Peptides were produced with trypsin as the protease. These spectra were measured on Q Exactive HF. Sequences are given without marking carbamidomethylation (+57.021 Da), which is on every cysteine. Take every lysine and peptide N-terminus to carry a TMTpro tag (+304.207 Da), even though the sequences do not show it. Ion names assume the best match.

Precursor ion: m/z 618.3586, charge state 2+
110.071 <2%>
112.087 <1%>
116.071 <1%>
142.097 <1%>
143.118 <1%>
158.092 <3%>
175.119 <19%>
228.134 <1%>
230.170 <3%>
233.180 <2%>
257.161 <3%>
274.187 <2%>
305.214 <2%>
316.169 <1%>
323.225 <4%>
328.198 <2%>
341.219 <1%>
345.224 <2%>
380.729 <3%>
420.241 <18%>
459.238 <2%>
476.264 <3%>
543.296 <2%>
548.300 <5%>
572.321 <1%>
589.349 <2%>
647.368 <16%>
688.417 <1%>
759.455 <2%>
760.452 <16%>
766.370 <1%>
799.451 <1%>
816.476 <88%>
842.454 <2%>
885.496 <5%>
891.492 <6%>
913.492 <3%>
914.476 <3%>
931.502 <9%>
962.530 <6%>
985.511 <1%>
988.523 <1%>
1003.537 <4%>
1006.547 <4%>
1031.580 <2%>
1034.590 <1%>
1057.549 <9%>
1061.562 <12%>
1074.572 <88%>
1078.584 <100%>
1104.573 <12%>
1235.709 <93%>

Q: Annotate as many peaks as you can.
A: y1 = 175.119 | y2 = 274.187 | y3 = 345.224 | y4 = 476.264 | y5 = 589.349 | y6 = 688.417 | y7 = 759.455 | y8 = 816.476 | b1 = 420.241 | b3 = 548.300 | b4 = 647.368 | b5 = 760.452 | b6 = 891.492 | b7 = 962.530 | y1-NH3 = 158.092 | y2-NH3 = 257.161 | y3-NH3 = 328.198 | y4-NH3 = 459.238 | y5-NH3 = 572.321 | y8-NH3 = 799.451 | precursor = 1235.709 | int GAV = 228.134 | int IMA = 316.169 | int GAVI = 341.219 | R-NH3 immonium = 112.087 | cleaved tag = 305.214

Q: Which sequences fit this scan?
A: N[Deamidated]GAVIMAVR
Conf.: confident, 99%
Competing matches: none in contention

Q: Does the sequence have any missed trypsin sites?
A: No, none.